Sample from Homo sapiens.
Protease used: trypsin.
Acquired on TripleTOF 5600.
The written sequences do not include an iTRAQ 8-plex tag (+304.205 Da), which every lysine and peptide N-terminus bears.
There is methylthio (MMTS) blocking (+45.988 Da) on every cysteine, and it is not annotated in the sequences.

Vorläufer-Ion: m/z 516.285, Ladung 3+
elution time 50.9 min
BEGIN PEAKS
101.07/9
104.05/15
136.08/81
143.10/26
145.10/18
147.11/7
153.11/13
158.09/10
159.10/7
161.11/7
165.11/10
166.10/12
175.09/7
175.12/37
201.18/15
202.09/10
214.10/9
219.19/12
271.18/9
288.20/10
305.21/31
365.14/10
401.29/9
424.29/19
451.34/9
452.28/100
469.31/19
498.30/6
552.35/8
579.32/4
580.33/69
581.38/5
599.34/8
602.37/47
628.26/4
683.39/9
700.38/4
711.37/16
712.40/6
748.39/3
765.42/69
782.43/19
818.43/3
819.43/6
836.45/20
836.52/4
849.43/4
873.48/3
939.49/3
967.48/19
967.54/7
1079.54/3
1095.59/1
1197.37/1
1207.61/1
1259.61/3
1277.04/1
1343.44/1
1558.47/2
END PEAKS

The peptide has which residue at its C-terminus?
Arginine (R).

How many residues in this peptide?
Peptide length = 10 residues.

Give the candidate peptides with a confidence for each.
FQMAYSNLLR [very high, 99%]

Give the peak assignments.
101.07 -> imm Q, 104.05 -> imm M, 136.08 -> imm Y, 158.09 -> y1-NH3, 175.12 -> y1, 271.18 -> y2-NH3, 288.20 -> y2, 365.14 -> internal YSN, 401.29 -> y3, 424.29 -> a1, 452.28 -> b1, 498.30 -> y4-NH3, 552.35 -> a2, 580.33 -> b2, 602.37 -> y5, 683.39 -> a3, 711.37 -> b3, 748.39 -> y6-NH3, 765.42 -> y6, 819.43 -> y7-NH3, 836.45 -> y7